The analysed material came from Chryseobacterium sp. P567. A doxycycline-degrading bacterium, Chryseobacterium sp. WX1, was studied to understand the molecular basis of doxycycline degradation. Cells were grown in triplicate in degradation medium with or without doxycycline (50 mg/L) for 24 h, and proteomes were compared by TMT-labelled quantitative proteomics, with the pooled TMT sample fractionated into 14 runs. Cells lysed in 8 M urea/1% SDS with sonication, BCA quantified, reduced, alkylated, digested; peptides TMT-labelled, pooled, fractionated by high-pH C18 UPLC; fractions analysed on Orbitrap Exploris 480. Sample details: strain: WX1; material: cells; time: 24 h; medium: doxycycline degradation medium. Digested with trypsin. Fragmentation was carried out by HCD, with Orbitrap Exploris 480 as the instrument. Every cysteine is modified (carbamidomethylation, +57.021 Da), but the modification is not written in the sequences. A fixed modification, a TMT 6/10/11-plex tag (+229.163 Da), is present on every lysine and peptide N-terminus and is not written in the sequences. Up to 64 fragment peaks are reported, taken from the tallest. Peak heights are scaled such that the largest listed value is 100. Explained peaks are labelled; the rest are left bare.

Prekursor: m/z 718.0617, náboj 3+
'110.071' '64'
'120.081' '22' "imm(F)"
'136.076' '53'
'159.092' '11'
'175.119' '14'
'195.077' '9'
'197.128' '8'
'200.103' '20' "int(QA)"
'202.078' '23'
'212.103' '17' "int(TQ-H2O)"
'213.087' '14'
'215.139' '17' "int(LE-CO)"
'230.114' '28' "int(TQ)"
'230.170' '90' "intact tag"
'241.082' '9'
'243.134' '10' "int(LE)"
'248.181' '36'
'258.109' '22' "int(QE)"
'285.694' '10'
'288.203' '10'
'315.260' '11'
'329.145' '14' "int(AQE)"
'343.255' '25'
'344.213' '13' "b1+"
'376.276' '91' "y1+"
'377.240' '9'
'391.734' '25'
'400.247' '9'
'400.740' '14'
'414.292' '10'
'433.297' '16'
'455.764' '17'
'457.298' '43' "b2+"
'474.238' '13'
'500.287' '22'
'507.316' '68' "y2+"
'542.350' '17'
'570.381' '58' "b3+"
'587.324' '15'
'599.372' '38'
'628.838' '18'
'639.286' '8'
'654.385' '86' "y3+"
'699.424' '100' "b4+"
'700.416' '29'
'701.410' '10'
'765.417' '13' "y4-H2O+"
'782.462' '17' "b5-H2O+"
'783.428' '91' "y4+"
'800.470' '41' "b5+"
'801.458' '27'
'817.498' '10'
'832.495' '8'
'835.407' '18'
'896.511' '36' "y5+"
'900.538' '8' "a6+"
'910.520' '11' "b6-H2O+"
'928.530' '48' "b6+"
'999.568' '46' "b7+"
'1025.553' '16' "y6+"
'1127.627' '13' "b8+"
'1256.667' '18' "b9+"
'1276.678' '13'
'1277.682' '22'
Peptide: NILETQAQEIEFMK 0.99
Mods: only the fixed ones; Chemical formula: C90[13C]8H160N20[15N]2O29S; Calculated monoisotopic mass: 2151.1651 Da; Error: -0.9 ppm; Bond coverage: 13 of 13; Protein match: DUF305 domain-containing protein (SAMN05421785_11259, A0A1N7QJT8); Residues: 151-164; Measured neutral mass: 2151.163 Da